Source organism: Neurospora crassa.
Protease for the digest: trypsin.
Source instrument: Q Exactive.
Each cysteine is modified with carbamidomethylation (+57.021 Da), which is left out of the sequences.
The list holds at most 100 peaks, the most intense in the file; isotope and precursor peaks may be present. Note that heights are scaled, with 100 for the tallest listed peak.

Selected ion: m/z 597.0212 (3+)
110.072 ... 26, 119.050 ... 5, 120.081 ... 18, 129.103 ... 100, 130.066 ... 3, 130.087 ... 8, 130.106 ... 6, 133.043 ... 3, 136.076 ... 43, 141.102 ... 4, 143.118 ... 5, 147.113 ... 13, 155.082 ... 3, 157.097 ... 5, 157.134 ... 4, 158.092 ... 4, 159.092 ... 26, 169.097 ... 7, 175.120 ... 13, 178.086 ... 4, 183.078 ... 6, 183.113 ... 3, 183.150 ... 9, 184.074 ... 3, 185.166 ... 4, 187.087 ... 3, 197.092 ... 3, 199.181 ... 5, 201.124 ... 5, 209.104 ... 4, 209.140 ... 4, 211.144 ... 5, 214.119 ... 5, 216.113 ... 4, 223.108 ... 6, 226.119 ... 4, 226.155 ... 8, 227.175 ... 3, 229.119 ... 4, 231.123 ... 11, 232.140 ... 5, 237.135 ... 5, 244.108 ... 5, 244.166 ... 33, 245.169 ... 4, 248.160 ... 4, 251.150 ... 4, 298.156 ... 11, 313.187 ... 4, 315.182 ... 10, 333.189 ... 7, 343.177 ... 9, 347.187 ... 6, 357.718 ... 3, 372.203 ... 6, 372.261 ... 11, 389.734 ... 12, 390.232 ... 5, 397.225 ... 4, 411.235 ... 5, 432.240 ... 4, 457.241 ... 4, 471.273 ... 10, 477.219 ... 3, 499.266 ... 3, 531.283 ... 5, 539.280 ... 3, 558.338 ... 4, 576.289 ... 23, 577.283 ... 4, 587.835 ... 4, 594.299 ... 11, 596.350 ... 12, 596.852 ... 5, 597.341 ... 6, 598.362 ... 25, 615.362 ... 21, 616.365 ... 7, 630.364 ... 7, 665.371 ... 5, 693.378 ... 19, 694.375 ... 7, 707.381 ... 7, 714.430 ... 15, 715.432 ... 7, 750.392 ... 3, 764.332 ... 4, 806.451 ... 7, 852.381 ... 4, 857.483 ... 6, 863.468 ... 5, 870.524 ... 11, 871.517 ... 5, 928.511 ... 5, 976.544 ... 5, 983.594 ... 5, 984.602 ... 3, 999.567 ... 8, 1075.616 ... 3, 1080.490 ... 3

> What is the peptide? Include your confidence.
1. VNDKHVILGVVGWKPK	high

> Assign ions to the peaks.
y1 (147.11), y2 (244.17), y3 (372.26), y4 (558.34), y5 (615.36), y6 (714.43), y6²⁺ (357.72), y8 (870.52), y9 (983.59), b2 (214.12), b4 (457.24), b5 (594.30), b6²⁺ (347.19), b7 (806.45), b10 (1075.62), y1-H2O (129.10), y1-NH3 (130.09), y2-H2O (226.16), b2-NH3 (197.09), b5-H2O (576.29), int GVVG (313.19), int VGW (343.18), int GWK (372.20), int VGWK (471.27), immonium H (110.07), immonium W (159.09), y1-H2O M+1 (130.11), y2 M+1 (245.17), y5 M+1 (616.37), y6 M+1 (715.43), y9 M+1 (984.60)

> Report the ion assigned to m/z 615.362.
Assignment for m/z 615.362: y5, i.e. the last 5 residues (GWKPK), charge 1+.